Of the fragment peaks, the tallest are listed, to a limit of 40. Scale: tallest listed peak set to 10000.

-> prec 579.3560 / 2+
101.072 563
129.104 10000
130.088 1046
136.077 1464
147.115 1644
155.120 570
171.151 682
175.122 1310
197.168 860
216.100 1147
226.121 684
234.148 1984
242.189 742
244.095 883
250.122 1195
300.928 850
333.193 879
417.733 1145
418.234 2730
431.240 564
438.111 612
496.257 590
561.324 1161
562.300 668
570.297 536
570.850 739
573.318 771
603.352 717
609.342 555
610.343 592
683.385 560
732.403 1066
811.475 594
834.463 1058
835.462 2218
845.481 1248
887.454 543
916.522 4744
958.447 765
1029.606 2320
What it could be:
1) KLALEQQISK [99%]
Modified residues: none
Precursor error: +13.7 ppm
Matched intensity: 50%
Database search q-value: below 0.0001
Measured neutral mass: 1156.697 Da
Order not fixed by the main ion series: none
Labelled peaks: 129.10 -> y1-H2O, 916.52 -> y8, 1029.61 -> y9, 234.15 -> y2, 147.12 -> y1, 845.48 -> y7, 732.40 -> y6, 130.09 -> y1-NH3, 242.19 -> b2, 603.35 -> y5, 811.48 -> b7, 101.07 -> imm Q

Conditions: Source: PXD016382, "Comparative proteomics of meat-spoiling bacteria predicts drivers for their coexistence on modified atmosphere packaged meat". Conditions of this sample: material: bacterial cells; medium: meat simulation medium; time: exponential growth phase. The digest was prepared with trypsin. Acquired on Q Exactive HF-X with HCD.